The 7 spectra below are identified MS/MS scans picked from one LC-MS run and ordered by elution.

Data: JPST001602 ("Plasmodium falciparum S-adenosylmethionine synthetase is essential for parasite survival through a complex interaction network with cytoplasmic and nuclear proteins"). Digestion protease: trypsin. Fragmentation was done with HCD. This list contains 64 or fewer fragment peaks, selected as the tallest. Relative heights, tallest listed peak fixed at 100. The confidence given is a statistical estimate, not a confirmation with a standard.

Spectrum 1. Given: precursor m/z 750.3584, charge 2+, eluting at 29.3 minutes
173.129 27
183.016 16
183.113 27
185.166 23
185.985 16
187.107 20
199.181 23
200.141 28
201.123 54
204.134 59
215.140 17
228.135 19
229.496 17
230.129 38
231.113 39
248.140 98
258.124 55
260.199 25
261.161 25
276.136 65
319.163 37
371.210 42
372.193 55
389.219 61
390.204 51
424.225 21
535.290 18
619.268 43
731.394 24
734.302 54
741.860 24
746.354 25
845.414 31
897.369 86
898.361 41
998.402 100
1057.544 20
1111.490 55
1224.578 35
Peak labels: 204.134 -> y2 +GK, 319.163 -> y3 +D, 390.204 -> y4 +A, 619.268 -> y6 +ND, 734.302 -> y7 +D, 897.369 -> y8 +Y, 998.402 -> y9 +T, 1111.490 -> y10 +L, 1224.578 -> y11 +L, 276.136 -> b2 +QF, 389.219 -> b3 +L, 187.107 -> y2-NH3, 258.124 -> b2-H2O, 371.210 -> b3-H2O, 372.193 -> b3-NH3, 248.140 -> a2, 215.140 -> internal LT, 261.161 -> internal FL
Best candidate: QFLLTYDNDADGK, confident

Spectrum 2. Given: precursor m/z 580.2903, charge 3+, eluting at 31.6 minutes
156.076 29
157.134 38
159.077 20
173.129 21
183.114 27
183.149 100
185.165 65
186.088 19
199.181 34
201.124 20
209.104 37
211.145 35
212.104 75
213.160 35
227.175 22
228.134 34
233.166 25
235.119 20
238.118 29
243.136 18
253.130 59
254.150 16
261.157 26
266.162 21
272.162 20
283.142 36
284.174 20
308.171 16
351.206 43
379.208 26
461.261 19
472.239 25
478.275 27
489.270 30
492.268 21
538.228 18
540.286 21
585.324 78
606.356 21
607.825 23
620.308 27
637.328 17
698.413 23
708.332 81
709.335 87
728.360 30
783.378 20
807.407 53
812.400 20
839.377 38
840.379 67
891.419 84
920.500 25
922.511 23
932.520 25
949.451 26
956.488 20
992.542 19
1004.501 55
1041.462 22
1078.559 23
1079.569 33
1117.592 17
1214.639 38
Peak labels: 261.157 -> y2 +NK, 489.270 -> y4 +DI, 620.308 -> y5 +M, 783.378 -> y6 +Y, 1041.462 -> y8 +EE, 472.239 -> b4, 585.324 -> b5 +I, 698.413 -> b6 +I, 956.488 -> b8 +EE
Best candidate: KEDVIIEEYMDINK, fairly confident

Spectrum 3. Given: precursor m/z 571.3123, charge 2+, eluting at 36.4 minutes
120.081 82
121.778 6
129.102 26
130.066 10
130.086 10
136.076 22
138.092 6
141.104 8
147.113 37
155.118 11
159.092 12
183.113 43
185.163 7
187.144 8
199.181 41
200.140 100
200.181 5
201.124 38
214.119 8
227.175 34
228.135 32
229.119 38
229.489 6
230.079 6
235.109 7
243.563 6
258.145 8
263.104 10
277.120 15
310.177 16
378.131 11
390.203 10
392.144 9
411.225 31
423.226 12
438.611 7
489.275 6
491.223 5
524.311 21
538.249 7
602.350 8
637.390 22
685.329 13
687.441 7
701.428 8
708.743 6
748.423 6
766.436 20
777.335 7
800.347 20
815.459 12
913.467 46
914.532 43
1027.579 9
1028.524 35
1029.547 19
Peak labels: 147.113 -> y1 +K, 310.177 -> y2 +Y, 411.225 -> y3 +T, 524.311 -> y4 +L, 637.390 -> y5 +I, 766.436 -> y6 +E, 1028.524 -> y8 +DF, 229.119 -> b2 +LD, 129.102 -> y1-H2O, 130.086 -> y1-NH3, 748.423 -> y6-H2O, 201.124 -> a2, 390.203 -> internal FEI, 392.144 -> internal DFE, 120.081 -> Imm-F, 136.076 -> Imm-Y
Best candidate: LDFEILTYK, confident

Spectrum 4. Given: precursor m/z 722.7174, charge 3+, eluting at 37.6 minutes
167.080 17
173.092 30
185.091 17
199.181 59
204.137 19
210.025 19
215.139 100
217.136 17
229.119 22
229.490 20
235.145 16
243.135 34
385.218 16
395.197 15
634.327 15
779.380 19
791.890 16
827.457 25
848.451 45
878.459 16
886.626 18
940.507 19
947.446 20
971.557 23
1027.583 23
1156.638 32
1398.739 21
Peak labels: 385.218 -> y3 +THK, 827.457 -> y7, 1027.583 -> y9 +SI, 1156.638 -> y10 +E, 1398.739 -> y12 +NQ, 848.451 -> y15^2+ +PSI, 243.135 -> b2 +EI, 634.327 -> y11-NH3^2+, 215.139 -> a2, 167.080 -> internal PS-H2O, 185.091 -> internal PS, 229.119 -> internal LD
Best candidate: EILDPSINQESISELLTHK, fairly confident

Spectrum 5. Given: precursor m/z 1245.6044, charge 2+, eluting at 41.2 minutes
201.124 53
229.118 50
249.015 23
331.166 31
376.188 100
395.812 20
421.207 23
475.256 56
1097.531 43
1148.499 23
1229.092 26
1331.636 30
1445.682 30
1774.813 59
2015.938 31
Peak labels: 1097.531 -> y9, 1331.636 -> y11 +SF, 1445.682 -> y12 +N, 2015.938 -> y17, 229.118 -> b2 +DI, 376.188 -> b3 +F, 475.256 -> b4 +V, 421.207 -> y3-H2O, 201.124 -> a2
Best candidate: DIFVIDENVNSFTLEESVEYK, fairly confident

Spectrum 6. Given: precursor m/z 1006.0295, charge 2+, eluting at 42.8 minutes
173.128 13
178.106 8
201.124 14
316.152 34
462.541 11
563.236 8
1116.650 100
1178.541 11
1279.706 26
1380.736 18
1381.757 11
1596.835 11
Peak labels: 1116.650 -> y9, 1279.706 -> y10 +Y, 1596.835 -> y13 +DTT, 201.124 -> b2 +SL, 316.152 -> b3 +D, 173.128 -> a2
Best candidate: SLDVDTTYPYLINEVLR, fairly confident

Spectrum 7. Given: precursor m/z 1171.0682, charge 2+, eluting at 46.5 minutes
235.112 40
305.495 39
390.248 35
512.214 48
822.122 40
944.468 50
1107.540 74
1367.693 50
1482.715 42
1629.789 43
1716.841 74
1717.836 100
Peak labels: 944.468 -> y8, 1107.540 -> y9 +Y, 1367.693 -> y11 +FI, 1482.715 -> y12 +D, 1629.789 -> y13 +F, 1716.841 -> y14 +S, 235.112 -> b2 +SF, 512.214 -> b4 +NY, 1717.836 -> y14 isotope
Best candidate: SFNYISFDFIYGDLLQNER, fairly confident